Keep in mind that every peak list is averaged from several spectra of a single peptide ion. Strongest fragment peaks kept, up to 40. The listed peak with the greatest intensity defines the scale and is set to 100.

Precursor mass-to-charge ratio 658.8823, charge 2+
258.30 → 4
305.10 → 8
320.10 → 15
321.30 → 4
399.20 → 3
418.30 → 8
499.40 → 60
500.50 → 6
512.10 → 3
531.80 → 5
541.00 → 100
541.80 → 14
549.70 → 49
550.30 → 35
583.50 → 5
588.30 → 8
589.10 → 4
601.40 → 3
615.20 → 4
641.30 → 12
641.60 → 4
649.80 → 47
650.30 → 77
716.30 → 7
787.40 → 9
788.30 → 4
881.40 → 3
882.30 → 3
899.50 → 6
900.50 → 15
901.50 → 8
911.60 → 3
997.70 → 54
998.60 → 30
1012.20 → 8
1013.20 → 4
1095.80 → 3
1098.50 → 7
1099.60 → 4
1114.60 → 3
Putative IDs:
1. AFTPLAQGLLTGK (very strong)
Chemical formula: C61H101N15O17 | Cleavages seen: 8 of 12 | Protein match: L-glyceraldehyde 3-phosphate reductase (gpr, Q46851)
Fragment assignments: y3 (305.10), b3 (320.10), b4-H2O (399.20), y4 (418.30), y10(2+) (499.40), b5-H2O (512.10), y11-H2O(2+) (541.00), y11(2+) (549.70), y6 (588.30), b6 (601.40), precursor-H2O(2+) (650.30), y7 (716.30), y8 (787.40), y8+i (788.30), b9-H2O (881.40), b9 (899.50), y9 (900.50), y9+i (901.50), y10 (997.70), y10+i (998.60), y11 (1098.50), y11+i (1099.60)

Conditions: Sample species: Escherichia coli. Ion dissociation was performed by CID. Fragment m/z values are accurate only to about 0.5.